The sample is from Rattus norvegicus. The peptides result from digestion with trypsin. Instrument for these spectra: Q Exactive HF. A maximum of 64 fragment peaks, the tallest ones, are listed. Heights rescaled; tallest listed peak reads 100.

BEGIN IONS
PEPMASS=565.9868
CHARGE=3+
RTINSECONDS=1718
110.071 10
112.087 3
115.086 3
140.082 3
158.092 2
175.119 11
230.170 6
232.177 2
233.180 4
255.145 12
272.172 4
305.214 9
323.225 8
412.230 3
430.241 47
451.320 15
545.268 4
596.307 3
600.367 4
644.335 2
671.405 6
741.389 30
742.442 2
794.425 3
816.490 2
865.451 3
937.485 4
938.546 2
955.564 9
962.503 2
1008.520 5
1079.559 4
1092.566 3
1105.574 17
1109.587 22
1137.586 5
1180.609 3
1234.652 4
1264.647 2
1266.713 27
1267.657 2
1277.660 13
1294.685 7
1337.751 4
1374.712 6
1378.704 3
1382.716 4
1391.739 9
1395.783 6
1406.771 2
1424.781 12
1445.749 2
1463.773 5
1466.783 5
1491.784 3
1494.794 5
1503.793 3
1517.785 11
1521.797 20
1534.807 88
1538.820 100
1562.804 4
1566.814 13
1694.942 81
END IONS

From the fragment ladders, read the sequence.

Neutral mass 1694.939 Da (precursor m/z 565.9868, 3+).

Start at 19.018 (water plus a proton) and follow the y series from the C-terminus:
y1 175.119: +156.101 = R
y2 272.172: +97.053 = P
y4 430.241: +158.069 = maybe A + S, or G + T; order not shown
y5 545.268: +115.027 = D
y6 644.335: +99.067 = V
y7 741.389: +97.054 = P
y? 1294.685: +553.296 = a gap, not read here
Remaining mass between the last y ion and MH+: 401.26 = P with the terminal +304.21

The b ladder begins at 1.007 (a proton) and is read from the N-terminus:
b? 600.367: +599.360 = a gap, not read here
b? 671.405: +71.038 = A
b? 742.442: +71.037 = A
b? 955.564: +213.122 = maybe G + R, or N + V; order not shown
b? 1266.713: +311.149 = a gap, not read here
b? 1337.751: +71.038 = A
b? 1424.781: +87.030 = S
Last b -> MH+ - H2O (whole peptide): 253.15 = maybe P + R; order not shown

The complement of y 1294.685 lies 198.10 from b 600.367: maybe P + T; order not shown

So far the sequence reads (tmtpro)-P(198.10 Da)AA(213.122 Da)PVDASPR, with masses in place of the unread parts.

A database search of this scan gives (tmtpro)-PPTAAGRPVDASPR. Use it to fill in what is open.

198.10 Da is PT, whose residues add up to 198.100.
213.122 Da is GR, whose residues add up to 213.123.
Its calculated mass is 1694.939 Da, and the precursor gives 1694.939.

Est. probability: 99%
Ions assigned: {"immonium R-NH3": 112.087, "y1-NH3": 158.092, "y1": 175.119, "y2-NH3": 255.145, "y2": 272.172, "tag ion": 305.214, "y4-H2O": 412.230, "y4": 430.241, "y5": 545.268, "b3": 600.367, "y6": 644.335, "b4": 671.405, "y7": 741.389, "b5": 742.442, "y9-NH3": 937.485, "b7-NH3": 938.546, "b7": 955.564, "y10-NH3": 1008.520, "y11-NH3": 1079.559, "y12-NH3": 1180.609, "b10": 1266.713, "y13-NH3": 1277.660, "y13": 1294.685, "b11": 1337.751, "b12-H2O": 1406.771, "b12": 1424.781}